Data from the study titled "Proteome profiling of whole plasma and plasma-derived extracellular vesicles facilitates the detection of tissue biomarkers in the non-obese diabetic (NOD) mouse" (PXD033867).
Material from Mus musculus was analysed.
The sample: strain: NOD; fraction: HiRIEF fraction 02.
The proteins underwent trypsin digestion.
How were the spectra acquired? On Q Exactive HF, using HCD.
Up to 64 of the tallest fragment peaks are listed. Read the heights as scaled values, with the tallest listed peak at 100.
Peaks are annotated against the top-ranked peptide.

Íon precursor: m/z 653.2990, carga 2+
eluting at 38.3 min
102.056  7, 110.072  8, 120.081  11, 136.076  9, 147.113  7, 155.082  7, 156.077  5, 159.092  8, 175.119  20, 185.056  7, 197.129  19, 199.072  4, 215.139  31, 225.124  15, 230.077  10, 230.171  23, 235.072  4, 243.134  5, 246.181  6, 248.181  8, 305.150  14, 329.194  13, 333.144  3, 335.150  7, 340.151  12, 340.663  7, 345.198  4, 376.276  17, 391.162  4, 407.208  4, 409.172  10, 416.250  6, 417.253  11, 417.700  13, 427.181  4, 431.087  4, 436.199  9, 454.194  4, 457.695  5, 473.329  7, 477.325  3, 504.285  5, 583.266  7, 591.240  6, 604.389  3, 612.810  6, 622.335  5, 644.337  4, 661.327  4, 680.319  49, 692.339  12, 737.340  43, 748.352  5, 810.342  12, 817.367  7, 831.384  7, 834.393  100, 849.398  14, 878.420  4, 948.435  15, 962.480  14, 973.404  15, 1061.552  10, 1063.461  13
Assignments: 175.12 [y1] | 335.15 [y2] | 436.20 [y3] | 583.27 [y4] | 680.32 [y5] | 340.66 [y5^2+] | 737.34 [y6] | 834.39 [y7] | 417.70 [y7^2+] | 948.44 [y8] | 1063.46 [y9] | 243.13 [b2] | 817.37 [y7-NH3] | 225.12 [b2-H2O] | 340.15 [b3-H2O] | 454.19 [b4-H2O] | 102.06 [a1] | 215.14 [a2] | 155.08 [int PG] | 230.08 [int DN] | 120.08 [immonium F]
Suggested sequence: ELDNPGPFTC[Carbamidomethyl]R
Assignment confidence: 99%
Modifications: carbamidomethylation on C10
Calculated monoisotopic mass: 1304.5819 Da
Intensity explained: 54%
Bonds covered: 9 of 10
Protein match: Alpha-1B-glycoprotein (A1bg, Q19LI2)
Taxon: Mus musculus
Residues whose order the peaks leave open: E1-L2